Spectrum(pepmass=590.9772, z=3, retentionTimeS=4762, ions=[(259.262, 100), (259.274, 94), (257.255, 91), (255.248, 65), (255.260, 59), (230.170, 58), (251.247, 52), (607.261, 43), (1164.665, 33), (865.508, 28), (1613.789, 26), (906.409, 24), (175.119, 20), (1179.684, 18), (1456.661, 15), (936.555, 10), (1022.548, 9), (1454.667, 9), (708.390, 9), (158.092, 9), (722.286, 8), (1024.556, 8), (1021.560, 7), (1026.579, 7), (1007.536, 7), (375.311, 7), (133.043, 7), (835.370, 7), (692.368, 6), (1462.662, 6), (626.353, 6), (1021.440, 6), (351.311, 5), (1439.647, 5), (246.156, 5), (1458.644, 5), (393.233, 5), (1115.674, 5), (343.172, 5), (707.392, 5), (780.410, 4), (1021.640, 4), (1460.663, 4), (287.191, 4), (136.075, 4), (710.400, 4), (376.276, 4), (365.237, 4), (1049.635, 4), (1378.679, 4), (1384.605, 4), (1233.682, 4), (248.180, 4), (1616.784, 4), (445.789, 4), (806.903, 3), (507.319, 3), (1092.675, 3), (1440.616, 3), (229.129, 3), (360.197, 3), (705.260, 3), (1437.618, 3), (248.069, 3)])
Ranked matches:
- (tmt)-YK(tmt)DALDSC(cam)NAR (prob. 0.99)
Mods: a TMT 6/10/11-plex tag on the N-terminus, a TMT 6/10/11-plex tag on K2 and carbamidomethylation on C8 | Elemental formula: C69[13C]8H125N19[15N]2O24S | Theoretical neutral mass: 1769.9136 Da | Precursor mass error: -2.2 ppm | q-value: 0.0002 | Species: Mytilus galloprovincialis | Order taken from the database: none
Fragment annotation: y1 175.119 | y2 246.156 | y3 360.197 | y5 607.261 | y6 722.286 | y7 835.370 | y8 906.409 | y9 1021.440 | b1 393.233 | b4 936.555 | b5 1049.635 | b6 1164.665 | b7++ 626.353 | y1-NH3 158.092 | y2-NH3 229.129 | y3-NH3 343.172 | y6-NH3 705.260 | b7-H2O 1233.682 | a1 365.237 | a5 1021.640 | imm. C(cam) 133.043 | imm. Y 136.075 | intact tag 230.170

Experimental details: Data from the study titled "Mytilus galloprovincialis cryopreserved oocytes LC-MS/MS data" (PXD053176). The sample is from Mytilus galloprovincialis. The sample: material: oocytes; multiplexed conditions: seawater control, DMSO 1.5 M, ethylene glycol 1.5 M, each cryoprotectant with flash freezing or monitored slow freezing; fraction: 5. Proteins were subjected to digestion with trypsin. Analysis was carried out on LTQ Orbitrap Elite.